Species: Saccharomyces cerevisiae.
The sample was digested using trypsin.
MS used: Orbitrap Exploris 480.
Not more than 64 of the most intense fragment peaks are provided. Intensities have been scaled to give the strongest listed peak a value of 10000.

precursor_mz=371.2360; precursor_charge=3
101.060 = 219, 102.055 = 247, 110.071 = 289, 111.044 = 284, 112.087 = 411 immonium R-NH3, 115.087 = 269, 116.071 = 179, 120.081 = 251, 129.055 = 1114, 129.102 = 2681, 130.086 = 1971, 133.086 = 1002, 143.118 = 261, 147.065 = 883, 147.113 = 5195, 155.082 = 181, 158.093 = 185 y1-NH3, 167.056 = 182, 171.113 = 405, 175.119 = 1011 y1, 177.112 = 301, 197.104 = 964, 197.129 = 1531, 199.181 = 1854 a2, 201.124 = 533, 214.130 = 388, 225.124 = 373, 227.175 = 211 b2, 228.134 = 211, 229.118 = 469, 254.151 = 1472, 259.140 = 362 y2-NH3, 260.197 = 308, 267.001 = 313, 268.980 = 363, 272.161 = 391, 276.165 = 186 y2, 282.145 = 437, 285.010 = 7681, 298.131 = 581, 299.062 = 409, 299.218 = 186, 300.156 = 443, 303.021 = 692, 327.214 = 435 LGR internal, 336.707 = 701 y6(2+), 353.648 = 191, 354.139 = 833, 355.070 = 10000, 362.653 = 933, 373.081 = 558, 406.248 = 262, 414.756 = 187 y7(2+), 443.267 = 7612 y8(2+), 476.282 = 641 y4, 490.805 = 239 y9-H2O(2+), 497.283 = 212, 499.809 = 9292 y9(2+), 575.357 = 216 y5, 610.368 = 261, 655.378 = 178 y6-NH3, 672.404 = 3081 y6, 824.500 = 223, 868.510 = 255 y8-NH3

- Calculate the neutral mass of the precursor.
  The calculation (m/z − 1.00728) × 3 returns 1110.686 Da.

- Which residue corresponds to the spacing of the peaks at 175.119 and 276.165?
  Between the peaks lies a gap of 101.046, matching threonine (T), for which the residue mass is 101.048.

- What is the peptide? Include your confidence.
  LLGRPVSITR, confident

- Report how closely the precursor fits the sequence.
  Compared with the calculated m/z (371.2364), the error amounts to -1.0 ppm.

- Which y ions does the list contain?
  y1, y2, y4, y5, y6, y7, y8 and y9.

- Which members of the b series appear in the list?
  b2.

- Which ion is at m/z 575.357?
  Ion: y5. m/z: 575.357. Corresponds to the last 5 residues (VSITR), charge 1+.